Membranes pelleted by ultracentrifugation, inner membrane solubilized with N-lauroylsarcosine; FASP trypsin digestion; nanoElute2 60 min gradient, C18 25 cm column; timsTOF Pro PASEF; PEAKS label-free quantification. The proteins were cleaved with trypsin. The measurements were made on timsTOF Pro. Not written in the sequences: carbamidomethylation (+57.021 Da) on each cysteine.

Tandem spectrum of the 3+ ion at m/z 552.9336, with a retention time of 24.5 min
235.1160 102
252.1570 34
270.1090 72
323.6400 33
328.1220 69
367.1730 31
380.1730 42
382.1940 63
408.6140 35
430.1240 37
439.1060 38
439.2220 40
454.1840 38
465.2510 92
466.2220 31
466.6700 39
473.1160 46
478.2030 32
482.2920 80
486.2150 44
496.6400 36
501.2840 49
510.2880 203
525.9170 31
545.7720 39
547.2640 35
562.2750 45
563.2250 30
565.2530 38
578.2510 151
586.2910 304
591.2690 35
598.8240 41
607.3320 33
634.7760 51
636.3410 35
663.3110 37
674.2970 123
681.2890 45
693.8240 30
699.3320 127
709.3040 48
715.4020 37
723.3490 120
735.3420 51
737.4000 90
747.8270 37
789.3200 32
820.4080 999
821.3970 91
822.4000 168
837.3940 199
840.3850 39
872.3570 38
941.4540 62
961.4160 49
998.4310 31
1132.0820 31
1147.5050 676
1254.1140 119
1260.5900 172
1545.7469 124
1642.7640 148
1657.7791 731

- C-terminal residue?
  K, that is, lysine.

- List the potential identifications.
  1. KMHIPDDPHFYEK [secure]

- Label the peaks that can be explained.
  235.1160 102 none
252.1570 34 none
270.1090 72 none
323.6400 33 none
328.1220 69 none
367.1730 31 none
380.1730 42 b3-NH3+
382.1940 63 internal-MHI
408.6140 35 none
430.1240 37 none
439.1060 38 none
439.2220 40 y3+
454.1840 38 none
465.2510 92 none
466.2220 31 none
466.6700 39 none
473.1160 46 none
478.2030 32 none
482.2920 80 a4+
486.2150 44 none
496.6400 36 none
501.2840 49 none
510.2880 203 b4+
525.9170 31 none
545.7720 39 none
547.2640 35 precursor-NH3+++
562.2750 45 none
563.2250 30 none
565.2530 38 y9-H2O++
578.2510 151 none
586.2910 304 y4+
591.2690 35 none
598.8240 41 none
607.3320 33 b5+
634.7760 51 none
636.3410 35 none
663.3110 37 none
674.2970 123 internal-PHFYE
681.2890 45 none
693.8240 30 none
699.3320 127 y11++
709.3040 48 none
715.4020 37 none
723.3490 120 y5+
735.3420 51 none
737.4000 90 none
747.8270 37 none
789.3200 32 none
820.4080 999 y6+
821.3970 91 none
822.4000 168 none
837.3940 199 b7+
840.3850 39 none
872.3570 38 none
941.4540 62 none
961.4160 49 none
998.4310 31 none
1132.0820 31 none
1147.5050 676 y9+
1254.1140 119 none
1260.5900 172 y10+
1545.7469 124 none
1642.7640 148 none
1657.7791 731 none

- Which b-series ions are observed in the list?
  b4, b5 and b7.

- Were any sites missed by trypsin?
  missed=1; after K1.

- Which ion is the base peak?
  The ion y6+ gives the peak at m/z 820.4080; it corresponds to the last 6 residues (PHFYEK), charge 1+.

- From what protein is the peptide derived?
  N-carbamoylputrescine amidase (SAMN05444388_104168, A0A1M5MG52), residues 125 to 137; it is shared, with other genes numbering 1.